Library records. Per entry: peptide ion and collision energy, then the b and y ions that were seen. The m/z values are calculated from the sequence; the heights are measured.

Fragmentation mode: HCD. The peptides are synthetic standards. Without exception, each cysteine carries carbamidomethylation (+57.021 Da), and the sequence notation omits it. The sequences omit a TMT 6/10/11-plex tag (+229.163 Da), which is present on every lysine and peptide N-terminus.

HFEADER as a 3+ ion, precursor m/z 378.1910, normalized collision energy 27
m=175.119 i=20 [y1]
m=184.118 i=17 [b1(2+)]
m=257.652 i=13 [b2(2+)]
m=304.162 i=74 [y2]
m=322.174 i=36 [b3(2+)]
m=357.692 i=9 [b4(2+)]
m=367.229 i=100 [b1]
m=383.672 i=5 [y6(2+)]
m=415.206 i=12 [b5(2+)]
m=419.188 i=18 [y3]
m=490.226 i=46 [y4]
m=514.298 i=18 [b2]
m=619.268 i=32 [y5]
m=643.340 i=5 [b3]
m=766.337 i=5 [y6]

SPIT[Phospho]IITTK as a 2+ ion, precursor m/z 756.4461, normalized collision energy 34
m=317.202 i=100 [b1]
m=376.276 i=30 [y1]
m=414.255 i=3 [b2]
m=477.323 i=24 [y2]
m=527.339 i=29 [b3]
m=578.371 i=55 [y3]
m=598.349 i=3 [y8(2+)]
m=691.455 i=61 [y4]
m=804.539 i=42 [y5]
m=821.437 i=1 [b5]
m=934.521 i=4 [b6]
m=1195.690 i=7 [y8]

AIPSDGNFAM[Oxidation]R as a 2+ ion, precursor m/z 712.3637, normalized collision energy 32
m=175.119 i=15 [y1]
m=301.207 i=64 [b1]
m=414.291 i=100 [b2]
m=505.722 i=2 [y9(2+)]
m=562.264 i=1 [y10(2+)]
m=598.376 i=3 [b4]
m=711.324 i=24 [y6]
m=713.403 i=48 [b5]
m=770.425 i=3 [b6]
m=884.468 i=13 [b7]
m=913.383 i=2 [y8]
m=1010.436 i=36 [y9]
m=1031.536 i=7 [b8]
m=1102.573 i=8 [b9]
m=1123.520 i=6 [y10]
m=1249.608 i=2 [b10]